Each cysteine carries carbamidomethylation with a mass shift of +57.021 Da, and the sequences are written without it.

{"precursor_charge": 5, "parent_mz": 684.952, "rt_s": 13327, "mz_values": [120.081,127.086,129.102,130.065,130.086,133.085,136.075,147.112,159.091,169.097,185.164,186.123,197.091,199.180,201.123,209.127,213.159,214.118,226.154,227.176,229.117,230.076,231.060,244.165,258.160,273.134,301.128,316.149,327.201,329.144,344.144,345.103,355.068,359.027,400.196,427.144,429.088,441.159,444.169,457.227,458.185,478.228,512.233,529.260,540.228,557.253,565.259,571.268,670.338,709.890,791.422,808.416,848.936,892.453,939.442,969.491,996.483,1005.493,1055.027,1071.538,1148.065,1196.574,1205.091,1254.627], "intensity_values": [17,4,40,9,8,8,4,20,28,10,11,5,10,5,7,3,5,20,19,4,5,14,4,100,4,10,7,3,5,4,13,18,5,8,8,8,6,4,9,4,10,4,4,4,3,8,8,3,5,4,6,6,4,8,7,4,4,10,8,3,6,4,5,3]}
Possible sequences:
1) VNDDIIVN[Deamidated]WVNETLREAKKSSSISSFKDPK - possible, 40%
2) VNDDIIVNWVN[Deamidated]ETLREAKKSSSISSFKDPK - unlikely, 35%
3) VNDDIIVNWVNETLREAKKSSSISSFKDPK picked at isotope +1 - unlikely, 15%
Protein match: Plastin-2 (LCP1, P13796)
Protein positions: 516-545
Precursor neutral mass: 3419.724 Da
Peak assignments, assuming the first:
147.112  y1
244.165  y2
808.416  y7
214.118  b2
329.144  b3
444.169  b4
557.253  b5
670.338  b6
129.102  y1-H2O
130.086  y1-NH3
226.154  y2-H2O
197.091  b2-NH3
427.144  b4-NH3
540.228  b5-NH3
186.123  a2
529.260  a5
185.164  int. IV-CO
199.180  int. II-CO
201.123  int. SI
213.159  int. IV
227.176  int. II
229.117  int. DI
230.076  int. ND
231.060  int. DD
344.144  int. DDI
345.103  int. NDD
400.196  int. WVN
457.227  int. DDII
458.185  int. NDDI
478.228  int. SFKD
120.081  imm(F)
159.091  imm(W)

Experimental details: Origin (species): Homo sapiens. The sample: material: peripheral blood mononuclear cells; treatment: inflammatory stimulation; extract: nuclear proteins; method: Q Exactive LC-MS/MS. The digestion used trypsin. The data were collected using HCD fragmentation.